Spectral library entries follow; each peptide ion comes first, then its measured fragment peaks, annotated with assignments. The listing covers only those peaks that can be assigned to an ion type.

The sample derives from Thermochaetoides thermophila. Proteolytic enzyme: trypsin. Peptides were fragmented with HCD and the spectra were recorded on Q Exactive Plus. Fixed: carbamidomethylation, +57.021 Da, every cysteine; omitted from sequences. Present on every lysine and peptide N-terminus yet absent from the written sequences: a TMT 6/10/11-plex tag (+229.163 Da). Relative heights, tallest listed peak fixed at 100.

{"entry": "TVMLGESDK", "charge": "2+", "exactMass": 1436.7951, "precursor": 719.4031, "peaks": [[230.17, 100, "cleaved tag"], [331.22, 49, "b1"], [376.27, 92, "y1"], [430.28, 52, "b2"], [561.33, 58, "b3"], [578.33, 22, "y3"], [674.41, 38, "b4"], [710.40, 29, "parent-H2O^2"], [764.40, 80, "y5"], [860.47, 27, "b6"], [877.49, 35, "y6"], [1008.52, 52, "y7"], [1062.53, 62, "b8"], [1107.59, 34, "y8"]]}
Est. probability: 0.99